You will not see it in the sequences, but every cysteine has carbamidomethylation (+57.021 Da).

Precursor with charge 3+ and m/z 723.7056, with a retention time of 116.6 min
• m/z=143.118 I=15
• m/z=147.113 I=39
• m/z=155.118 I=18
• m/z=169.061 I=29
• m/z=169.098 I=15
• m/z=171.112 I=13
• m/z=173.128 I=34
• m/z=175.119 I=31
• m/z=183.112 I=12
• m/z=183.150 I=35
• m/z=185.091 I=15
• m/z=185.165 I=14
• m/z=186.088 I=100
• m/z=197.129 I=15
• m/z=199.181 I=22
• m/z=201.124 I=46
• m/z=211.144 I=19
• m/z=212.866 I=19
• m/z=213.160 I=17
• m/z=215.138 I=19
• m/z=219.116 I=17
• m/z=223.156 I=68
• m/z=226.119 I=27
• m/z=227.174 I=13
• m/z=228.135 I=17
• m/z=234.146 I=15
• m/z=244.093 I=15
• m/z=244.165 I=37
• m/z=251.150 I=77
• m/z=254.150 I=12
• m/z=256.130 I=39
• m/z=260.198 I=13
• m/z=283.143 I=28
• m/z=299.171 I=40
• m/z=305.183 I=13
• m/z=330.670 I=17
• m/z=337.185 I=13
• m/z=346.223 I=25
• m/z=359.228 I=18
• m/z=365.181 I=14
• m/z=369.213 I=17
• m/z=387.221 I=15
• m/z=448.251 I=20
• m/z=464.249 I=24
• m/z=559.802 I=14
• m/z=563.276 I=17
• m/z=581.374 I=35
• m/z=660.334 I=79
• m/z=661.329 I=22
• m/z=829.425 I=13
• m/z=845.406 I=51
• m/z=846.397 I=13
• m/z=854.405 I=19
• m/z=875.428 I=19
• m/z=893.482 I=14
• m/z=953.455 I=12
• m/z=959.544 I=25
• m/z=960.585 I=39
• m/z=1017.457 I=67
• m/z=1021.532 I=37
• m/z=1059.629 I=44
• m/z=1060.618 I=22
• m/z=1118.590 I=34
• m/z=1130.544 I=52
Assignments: y1 (175.119) | y4 (448.251) | y5 (563.276) | y6 (660.334) | y6 2+ (330.670) | y9 (845.406) | y11 (1017.457) | y12 (1130.544) | b2 (186.088) | b3 (299.171) | b8 (829.425) | b2-NH3 (169.061) | internal GAP (226.119)
ID: GQILTMANPIIGN[+0.9840]GGAPDTTAR, 85% or other, 15%
Chemical formula: C91H153N27O32S
Precursor error: +2.5 ppm
Explained intensity: 31%
Protein match: Carbamoyl-phosphate synthase [ammonia], mitochondrial (Cps1, P07756)
Protein positions: 91-112
Neutral mass: 2168.095 Da

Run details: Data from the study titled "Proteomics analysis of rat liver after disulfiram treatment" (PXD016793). The sample was obtained from Rattus norvegicus. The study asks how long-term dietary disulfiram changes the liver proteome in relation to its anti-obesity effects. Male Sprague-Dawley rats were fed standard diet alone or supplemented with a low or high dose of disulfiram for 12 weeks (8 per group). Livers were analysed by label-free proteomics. Digestion enzyme: trypsin. Setup: Q Exactive, HCD.